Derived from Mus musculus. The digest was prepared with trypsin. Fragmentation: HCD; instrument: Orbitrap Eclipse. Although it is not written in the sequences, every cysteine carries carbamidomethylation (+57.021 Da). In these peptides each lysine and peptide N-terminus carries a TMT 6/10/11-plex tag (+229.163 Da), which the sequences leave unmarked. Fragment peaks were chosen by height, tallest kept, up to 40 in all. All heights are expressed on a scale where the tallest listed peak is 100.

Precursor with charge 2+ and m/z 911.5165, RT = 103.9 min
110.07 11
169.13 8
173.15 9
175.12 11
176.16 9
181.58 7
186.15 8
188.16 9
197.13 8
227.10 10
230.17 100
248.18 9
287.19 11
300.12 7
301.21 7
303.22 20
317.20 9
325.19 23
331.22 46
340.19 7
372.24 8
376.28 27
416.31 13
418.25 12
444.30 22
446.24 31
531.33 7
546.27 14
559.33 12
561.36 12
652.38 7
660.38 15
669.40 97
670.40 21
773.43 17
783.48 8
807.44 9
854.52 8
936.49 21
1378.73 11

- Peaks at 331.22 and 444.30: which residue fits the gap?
  The residue mass of leucine or isoleucine (L/I) is 113.08, which matches the gap of 113.08.

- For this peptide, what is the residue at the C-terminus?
  Arginine (R)

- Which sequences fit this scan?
  TLPEIAPSDPVQIGR
Certainty: very strong, 99%

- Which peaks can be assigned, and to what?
  m/z 175.12: y1
m/z 669.40: y6
m/z 1378.73: y13
m/z 331.22: b1
m/z 444.30: b2
m/z 670.40: b4
m/z 783.48: b5
m/z 854.52: b6
m/z 303.22: a1
m/z 416.31: a2
m/z 300.12: internal PSD
m/z 325.19: internal PVQ
m/z 340.19: internal LPE
m/z 230.17: intact tag

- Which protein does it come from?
  Autophagy-related protein 2 homolog B (Atg2b, Q80XK6), residues 273 to 287.

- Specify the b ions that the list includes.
  b1, b2, b4, b5 and b6.

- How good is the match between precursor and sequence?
  Theoretical m/z = 911.5172, thus error = -0.8 ppm.